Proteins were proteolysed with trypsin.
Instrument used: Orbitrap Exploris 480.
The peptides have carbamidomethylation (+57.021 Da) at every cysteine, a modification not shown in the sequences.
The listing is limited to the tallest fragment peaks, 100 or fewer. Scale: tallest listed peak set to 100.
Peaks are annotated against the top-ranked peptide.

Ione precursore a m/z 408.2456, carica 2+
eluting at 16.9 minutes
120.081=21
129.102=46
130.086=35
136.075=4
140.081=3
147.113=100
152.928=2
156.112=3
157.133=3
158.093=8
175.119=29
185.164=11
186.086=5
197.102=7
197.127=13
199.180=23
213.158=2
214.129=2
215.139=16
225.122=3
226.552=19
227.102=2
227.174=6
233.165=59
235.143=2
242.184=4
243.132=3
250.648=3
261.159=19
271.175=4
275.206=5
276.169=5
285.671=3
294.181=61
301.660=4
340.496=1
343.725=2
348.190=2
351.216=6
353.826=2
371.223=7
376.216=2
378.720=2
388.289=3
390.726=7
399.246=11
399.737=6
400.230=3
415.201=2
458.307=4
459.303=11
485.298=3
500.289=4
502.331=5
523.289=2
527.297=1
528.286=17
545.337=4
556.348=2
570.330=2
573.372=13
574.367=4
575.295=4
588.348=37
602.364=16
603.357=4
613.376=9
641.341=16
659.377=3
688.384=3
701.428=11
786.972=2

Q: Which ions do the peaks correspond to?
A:
y1 175.119
y4 458.307
y5 545.337
y6 602.364
b2 214.129
b5 415.201
b6 528.286
y1-NH3 158.093
y2-NH3 271.175
y7-NH3++ 371.223
b2-NH3 197.102
a6 500.289
precursor-H2O++ 399.246
precursor-NH3++ 399.737

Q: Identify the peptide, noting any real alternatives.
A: {"GRGSGLIR": "near certain, 99%"}

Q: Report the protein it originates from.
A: Elongation factor P (efp, H9UAD0), residues 31 to 38.

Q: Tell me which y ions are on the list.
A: y1, y4, y5 and y6.